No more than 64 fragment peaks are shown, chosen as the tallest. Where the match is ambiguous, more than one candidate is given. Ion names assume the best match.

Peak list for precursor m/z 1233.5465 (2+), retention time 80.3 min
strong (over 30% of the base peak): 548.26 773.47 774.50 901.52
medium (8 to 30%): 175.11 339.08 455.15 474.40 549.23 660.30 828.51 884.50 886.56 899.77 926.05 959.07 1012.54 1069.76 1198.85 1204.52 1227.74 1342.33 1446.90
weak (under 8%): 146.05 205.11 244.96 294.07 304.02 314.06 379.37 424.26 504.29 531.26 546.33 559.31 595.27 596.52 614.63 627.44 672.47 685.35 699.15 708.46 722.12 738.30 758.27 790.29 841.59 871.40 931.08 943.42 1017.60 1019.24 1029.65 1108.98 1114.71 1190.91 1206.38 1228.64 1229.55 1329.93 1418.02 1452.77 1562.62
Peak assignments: 175.11: y(1), 304.02: y(2), 548.26: y(4), 773.47: y(6), 901.52: y(7), 1029.65: y(8), 1227.74: y(10), 1562.62: y(13), 339.08: b(4), 559.31: b(6), 660.30: b(7), 884.50: y(7)-NH3, 1012.54: y(8)-NH3, 758.27: b(8)-NH3, 886.56: b(9)-H2O, 474.40: a(5), 549.23: y(4) M+1, 774.50: y(6) M+1, 1228.64: y(10) M+1
Best hit: (pyro)-QGLGYGTDEYGDPTQQPQPFER
Confidence: 0.99
Theoretical neutral mass: 2465.0771 Da
Precursor error: +0.5 ppm
Backbone bonds with an ion: 11 of 21

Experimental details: Taxon: Methylorubrum extorquens PA1. Experimental condition: strain: PA1; material: bacterial cells. Enzymatic digestion was performed using trypsin. Data were collected with HCD fragmentation on Orbitrap Fusion. The fragment scans are low resolution (about ±0.5 m/z).